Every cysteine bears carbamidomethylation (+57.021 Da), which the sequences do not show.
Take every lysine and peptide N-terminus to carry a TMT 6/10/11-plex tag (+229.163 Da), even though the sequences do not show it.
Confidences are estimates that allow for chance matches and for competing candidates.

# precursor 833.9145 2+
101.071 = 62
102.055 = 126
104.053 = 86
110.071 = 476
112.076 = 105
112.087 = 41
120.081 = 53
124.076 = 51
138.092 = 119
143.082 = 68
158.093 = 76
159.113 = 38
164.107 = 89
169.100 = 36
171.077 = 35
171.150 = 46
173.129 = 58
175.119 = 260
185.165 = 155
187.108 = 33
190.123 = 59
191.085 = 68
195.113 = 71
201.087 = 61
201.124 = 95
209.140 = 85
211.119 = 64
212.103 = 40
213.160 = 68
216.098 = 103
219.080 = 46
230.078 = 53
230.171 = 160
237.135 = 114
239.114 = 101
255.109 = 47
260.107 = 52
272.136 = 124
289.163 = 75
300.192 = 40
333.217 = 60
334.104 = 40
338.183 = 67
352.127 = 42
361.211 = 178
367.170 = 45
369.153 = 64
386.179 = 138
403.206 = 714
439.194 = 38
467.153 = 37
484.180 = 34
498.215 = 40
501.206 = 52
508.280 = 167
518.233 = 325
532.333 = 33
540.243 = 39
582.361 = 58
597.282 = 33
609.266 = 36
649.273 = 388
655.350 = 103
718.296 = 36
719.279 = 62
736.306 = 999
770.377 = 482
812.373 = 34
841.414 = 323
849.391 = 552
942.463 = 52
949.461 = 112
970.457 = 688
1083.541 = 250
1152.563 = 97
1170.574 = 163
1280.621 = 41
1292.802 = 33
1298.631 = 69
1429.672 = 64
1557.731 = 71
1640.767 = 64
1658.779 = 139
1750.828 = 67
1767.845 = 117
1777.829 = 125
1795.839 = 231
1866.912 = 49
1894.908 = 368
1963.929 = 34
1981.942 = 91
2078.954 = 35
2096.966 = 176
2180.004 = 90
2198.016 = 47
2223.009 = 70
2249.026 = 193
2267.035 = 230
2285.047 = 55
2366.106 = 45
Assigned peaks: {"175.12": "y1 +R", "289.16": "y2 +N", "403.21": "y3 +N", "518.23": "y4 +D", "649.27": "y5 +M", "736.31": "y6 +S", "849.39": "y7 +L", "158.09": "y1-NH3", "272.14": "y2-NH3", "386.18": "y3-NH3", "501.21": "y4-NH3", "718.30": "y6-H2O", "719.28": "y6-NH3", "300.19": "internal VLS", "104.05": "M immonium", "112.09": "R-NH3 immonium", "230.17": "cleaved tag"}
Best match: SDTSVVLSMDNNR
Confidence in the match: very high, 99%
Theoretical neutral mass: 1665.8195 Da | Peptide ends: one end was not made by the enzyme | Order not shown by the fragments: S1-V6

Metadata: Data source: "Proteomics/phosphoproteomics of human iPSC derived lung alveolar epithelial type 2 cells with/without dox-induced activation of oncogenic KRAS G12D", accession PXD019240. The sample is from Homo sapiens. Experimental condition: strain: iPSC line with NKX2-1 GFP and SFTPC tdTomato reporters; material: iPSC-derived alveolar epithelial type 2 cells; genotype: doxycycline-inducible KRAS G12D in AAVS1; extract: phosphopeptide enrichment; tmt mix: doxycycline vs vehicle. Digestion of the proteins employed trypsin. Note that the instrument was Q Exactive HF-X. These are deconvoluted peaks, so an ion of higher charge, the precursor included, can appear at its 1+ m/z.